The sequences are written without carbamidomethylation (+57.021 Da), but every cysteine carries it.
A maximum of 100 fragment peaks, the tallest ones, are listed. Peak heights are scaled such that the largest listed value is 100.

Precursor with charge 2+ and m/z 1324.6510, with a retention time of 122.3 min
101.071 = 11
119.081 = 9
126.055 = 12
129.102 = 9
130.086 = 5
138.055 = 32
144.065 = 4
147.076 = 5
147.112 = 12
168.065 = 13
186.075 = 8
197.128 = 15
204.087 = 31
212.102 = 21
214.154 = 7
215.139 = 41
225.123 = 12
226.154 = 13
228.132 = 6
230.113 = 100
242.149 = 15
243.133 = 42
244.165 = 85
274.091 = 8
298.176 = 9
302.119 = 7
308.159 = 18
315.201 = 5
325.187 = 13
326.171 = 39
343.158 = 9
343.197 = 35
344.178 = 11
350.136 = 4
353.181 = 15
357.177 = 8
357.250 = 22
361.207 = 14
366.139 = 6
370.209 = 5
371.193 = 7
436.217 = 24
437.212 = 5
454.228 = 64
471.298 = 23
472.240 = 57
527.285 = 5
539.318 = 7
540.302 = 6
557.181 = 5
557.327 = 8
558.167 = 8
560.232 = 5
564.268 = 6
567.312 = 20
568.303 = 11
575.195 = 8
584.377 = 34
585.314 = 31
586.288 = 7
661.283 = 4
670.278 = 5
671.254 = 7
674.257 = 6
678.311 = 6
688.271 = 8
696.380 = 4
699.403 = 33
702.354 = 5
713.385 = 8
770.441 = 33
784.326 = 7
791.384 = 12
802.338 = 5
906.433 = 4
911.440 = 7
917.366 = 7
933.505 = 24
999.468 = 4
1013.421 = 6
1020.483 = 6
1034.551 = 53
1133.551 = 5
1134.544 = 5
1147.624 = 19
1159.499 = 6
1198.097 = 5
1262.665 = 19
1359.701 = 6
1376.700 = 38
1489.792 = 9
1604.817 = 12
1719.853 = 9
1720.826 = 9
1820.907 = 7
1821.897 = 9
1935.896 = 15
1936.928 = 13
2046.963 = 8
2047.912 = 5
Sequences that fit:
1) EITQIQDTN[+0.9840]DINDITYADLNLPK 99%
PTMs: deamidation on N9
Elemental formula: C114H182N28O44
Calculated monoisotopic mass: 2647.2865 Da
Error: +0.4 ppm
Cleavages seen: 20 of 22
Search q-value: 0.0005
Measured neutral mass: 2647.287 Da
Order not shown by the fragments: E1-I2, I5-Q6
Fragment annotation: 101.07 -> imm. Q | 129.10 -> y1-18 | 130.09 -> y1-17 | 147.11 -> y1 | 212.10 -> internal-TQ-18 | 214.15 -> internal-QI-28 | 215.14 -> a2 | 225.12 -> b2-18 | 226.15 -> y2-18 | 228.13 -> internal-IN | 230.11 -> internal-TQ | 242.15 -> internal-QI | 243.13 -> b2 | 244.17 -> y2 | 325.19 -> internal-NLP | 326.17 -> b3-18 | 343.16 -> internal-DIN | 343.20 -> internal-ITQ | 344.18 -> b3 | 350.14 -> internal-YAD | 357.18 -> internal-IQD | 357.25 -> y3 | 370.21 -> internal-QIQ | 454.23 -> b4-18 | 471.30 -> y4 | 472.24 -> b4 | 567.31 -> b5-18 | 568.30 -> b5-17 | 584.38 -> y5 | 699.40 -> y6 | 713.39 -> b6 | 770.44 -> y7 | 911.44 -> b8-18 | 933.51 -> y8 | 1034.55 -> y9 | 1147.62 -> y10 | 1159.50 -> b10 | 1262.67 -> y11 | 1376.70 -> y12 | 1489.79 -> y13 | 1604.82 -> y14 | 1719.85 -> y15 | 1820.91 -> y16 | 1821.90 -> y16 iso1 | 1935.90 -> y17 | 2046.96 -> y18-17 | 2047.91 -> b18-17

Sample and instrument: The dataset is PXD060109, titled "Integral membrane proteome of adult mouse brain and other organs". The sample originates from Mus musculus. Recorded for this sample: genotype: wild type; material: forebrain; extract: integral membrane fraction (carbonate-extracted); time: adult. The proteins underwent trypsin digestion.